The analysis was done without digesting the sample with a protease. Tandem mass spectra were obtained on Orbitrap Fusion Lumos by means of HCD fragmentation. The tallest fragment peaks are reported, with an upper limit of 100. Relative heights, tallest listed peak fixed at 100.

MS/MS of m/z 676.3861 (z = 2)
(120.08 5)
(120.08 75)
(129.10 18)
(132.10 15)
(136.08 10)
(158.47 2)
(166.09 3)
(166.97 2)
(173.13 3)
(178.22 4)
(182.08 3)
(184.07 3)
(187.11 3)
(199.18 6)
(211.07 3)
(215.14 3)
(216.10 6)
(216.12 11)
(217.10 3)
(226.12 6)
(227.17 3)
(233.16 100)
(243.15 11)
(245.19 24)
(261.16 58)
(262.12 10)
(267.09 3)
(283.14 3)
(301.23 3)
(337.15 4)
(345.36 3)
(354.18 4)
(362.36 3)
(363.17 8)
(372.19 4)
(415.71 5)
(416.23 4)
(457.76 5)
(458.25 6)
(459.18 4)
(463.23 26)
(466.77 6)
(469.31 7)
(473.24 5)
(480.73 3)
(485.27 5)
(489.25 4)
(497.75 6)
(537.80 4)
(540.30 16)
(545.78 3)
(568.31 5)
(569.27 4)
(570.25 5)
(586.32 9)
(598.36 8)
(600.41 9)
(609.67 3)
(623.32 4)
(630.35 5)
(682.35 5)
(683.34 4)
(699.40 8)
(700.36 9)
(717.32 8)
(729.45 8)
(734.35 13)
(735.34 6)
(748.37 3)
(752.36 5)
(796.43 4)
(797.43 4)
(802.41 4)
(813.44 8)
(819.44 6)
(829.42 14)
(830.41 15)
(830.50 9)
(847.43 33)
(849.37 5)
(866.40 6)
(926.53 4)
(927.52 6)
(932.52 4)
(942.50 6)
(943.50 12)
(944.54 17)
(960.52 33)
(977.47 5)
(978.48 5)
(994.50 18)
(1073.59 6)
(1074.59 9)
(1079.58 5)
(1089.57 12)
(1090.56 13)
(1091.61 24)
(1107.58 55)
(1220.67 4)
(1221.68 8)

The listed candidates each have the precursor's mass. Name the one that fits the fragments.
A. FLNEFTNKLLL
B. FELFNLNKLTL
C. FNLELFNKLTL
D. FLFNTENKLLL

D: FLFNTENKLLL.

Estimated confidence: 0.99
Interpreted peaks: {"120.08": "imm F", "132.10": "y1", "216.10": "internal NT", "227.17": "y2-H2O", "233.16": "a2", "243.15": "internal NK", "245.19": "y2", "261.16": "b2", "262.12": "internal FN", "354.18": "internal ENK-H2O", "363.17": "internal FNT", "372.19": "internal ENK", "459.18": "internal NTEN", "469.31": "internal NKLL", "473.24": "internal TENK", "485.27": "internal ENKL", "497.75": "b8^2+", "537.80": "y9-NH3^2+", "545.78": "b9-NH3^2+", "600.41": "y5", "623.32": "b5", "729.45": "y6", "734.35": "b6-H2O", "752.36": "b6", "830.50": "y7", "849.37": "b7-NH3", "866.40": "b7", "926.53": "y8-H2O", "927.52": "y8-NH3", "944.54": "y8", "977.47": "b8-NH3", "978.48": "b8-NH3 isotope", "994.50": "b8", "1073.59": "y9-H2O", "1074.59": "y9-NH3", "1079.58": "a9", "1089.57": "b9-H2O", "1090.56": "b9-NH3", "1091.61": "y9", "1107.58": "b9", "1220.67": "b10"}